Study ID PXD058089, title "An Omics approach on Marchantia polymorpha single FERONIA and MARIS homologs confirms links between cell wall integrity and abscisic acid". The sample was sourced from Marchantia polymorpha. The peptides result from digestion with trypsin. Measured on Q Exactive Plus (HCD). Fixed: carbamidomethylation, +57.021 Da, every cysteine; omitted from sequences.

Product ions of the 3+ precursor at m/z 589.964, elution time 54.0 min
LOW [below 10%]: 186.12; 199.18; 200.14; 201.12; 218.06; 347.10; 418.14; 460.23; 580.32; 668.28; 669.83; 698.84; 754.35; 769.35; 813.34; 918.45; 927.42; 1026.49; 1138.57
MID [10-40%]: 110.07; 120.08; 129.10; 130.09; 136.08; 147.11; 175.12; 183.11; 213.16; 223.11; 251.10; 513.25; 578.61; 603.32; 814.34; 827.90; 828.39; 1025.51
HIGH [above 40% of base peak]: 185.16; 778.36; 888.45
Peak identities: {"y(14)^2+": 778.36, "a(2)": 185.16, "y(8)": 888.45, "y(9)": 1025.51, "y(9)^2+": 513.25, "y(15)^2+": 827.90, "b(2)": 213.16, "imm H": 110.07, "y(1)": 175.12, "y(5)": 603.32, "int. GCEA": 418.14, "int. GCE": 347.10, "int. GC": 218.06, "y(14)-18^2+": 769.35, "y(12)^2+": 669.83}
First choice: LVGCEALHGDITQAQR
Confidence: fairly high, 90%
Modifications: only the fixed ones